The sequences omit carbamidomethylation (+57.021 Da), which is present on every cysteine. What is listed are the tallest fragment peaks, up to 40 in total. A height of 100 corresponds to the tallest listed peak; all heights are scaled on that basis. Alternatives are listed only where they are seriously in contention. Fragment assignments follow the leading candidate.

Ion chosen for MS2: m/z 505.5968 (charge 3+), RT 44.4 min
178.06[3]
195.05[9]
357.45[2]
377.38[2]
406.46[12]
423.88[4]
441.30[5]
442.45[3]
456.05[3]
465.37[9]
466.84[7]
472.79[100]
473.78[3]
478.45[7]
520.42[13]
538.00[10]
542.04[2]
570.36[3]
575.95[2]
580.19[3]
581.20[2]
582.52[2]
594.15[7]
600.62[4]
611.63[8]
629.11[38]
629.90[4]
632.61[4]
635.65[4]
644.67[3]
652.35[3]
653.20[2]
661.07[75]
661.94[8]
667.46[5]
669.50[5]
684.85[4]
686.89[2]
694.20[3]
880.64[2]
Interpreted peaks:
441.30: y3
570.36: y4
669.50: y5
632.61: y10++
661.07: y11++
195.05: b2
423.88: b8++
472.79: b9++
538.00: b10++
611.63: b11++
684.85: b12++
Best hit: GHGLRPLDVEFM(ox)K, probability 0.99
Formula: C67H107N19O19S; Monoisotopic mass: 1513.7711 Da; Share of listed intensity explained: 59%; Bonds covered: 7 of 12; Specificity: one end was not made by the enzyme; Stretches of unproven order: G1-H2, L4-D8

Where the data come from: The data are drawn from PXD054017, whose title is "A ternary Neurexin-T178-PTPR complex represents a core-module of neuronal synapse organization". The study covers Mus musculus and Rattus norvegicus. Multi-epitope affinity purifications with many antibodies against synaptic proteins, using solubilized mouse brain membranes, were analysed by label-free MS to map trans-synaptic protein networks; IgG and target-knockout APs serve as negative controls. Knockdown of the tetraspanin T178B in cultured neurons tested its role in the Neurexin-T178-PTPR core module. Conditions of this sample: material: brain membrane fraction; treatment: affinity purification with anti-TAFA2; method: Orbitrap Elite, CID top10. Proteins were subjected to digestion with trypsin. Fragmented using CID. Fragment tolerance: 0.5 m/z.